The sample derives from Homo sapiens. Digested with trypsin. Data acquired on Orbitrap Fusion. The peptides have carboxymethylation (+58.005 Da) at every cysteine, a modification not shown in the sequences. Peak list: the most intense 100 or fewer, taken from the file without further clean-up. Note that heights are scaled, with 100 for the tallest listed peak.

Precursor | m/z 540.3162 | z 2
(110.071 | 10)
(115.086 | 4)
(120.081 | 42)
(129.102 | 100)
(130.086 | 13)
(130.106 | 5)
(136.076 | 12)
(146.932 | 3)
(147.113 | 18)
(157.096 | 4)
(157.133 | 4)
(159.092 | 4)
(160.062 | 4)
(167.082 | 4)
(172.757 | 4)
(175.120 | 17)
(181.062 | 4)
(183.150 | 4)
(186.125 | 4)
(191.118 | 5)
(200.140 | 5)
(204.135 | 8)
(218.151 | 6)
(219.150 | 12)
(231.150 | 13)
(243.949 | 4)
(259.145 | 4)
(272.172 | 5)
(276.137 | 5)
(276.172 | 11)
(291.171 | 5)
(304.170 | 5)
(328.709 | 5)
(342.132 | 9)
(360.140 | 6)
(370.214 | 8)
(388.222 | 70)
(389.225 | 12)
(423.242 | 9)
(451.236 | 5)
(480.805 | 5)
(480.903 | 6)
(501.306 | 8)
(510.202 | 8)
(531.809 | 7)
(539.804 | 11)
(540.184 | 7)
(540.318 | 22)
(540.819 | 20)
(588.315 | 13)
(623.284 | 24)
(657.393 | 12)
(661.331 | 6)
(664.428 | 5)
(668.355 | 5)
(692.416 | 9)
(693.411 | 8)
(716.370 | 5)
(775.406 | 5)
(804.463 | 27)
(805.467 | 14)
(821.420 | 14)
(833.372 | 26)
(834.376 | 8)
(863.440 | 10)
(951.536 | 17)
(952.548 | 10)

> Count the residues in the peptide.
Peptide length = 10 residues.

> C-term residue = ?
Lysine, written K.

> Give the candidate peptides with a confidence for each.
KFFGVIPSGK
Posterior probability: 0.99

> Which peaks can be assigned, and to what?
120.081: imm(F), 129.102: y1-H2O, 130.086: y1-NH3, 130.106: y1-H2O isotope, 147.113: y1, 186.125: y2-H2O, 204.135: y2, 259.145: b2-NH3, 276.172: b2, 291.171: y3, 370.214: y4-H2O, 388.222: y4, 389.225: y4 isotope, 423.242: b3, 451.236: FFGV internal, 501.306: y5, 531.809: precursor-NH3^2+, 540.318: precursor^2+, 540.819: precursor^2+ isotope, 657.393: y7, 692.416: b6, 804.463: y8, 805.467: y8 isotope, 951.536: y9

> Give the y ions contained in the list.
y1, y2, y3, y4, y5, y7, y8 and y9.

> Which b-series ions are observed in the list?
b2, b3 and b6.

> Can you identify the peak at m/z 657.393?
m/z 657.393, ion y7, the last 7 residues (GVIPSGK), charge 1+.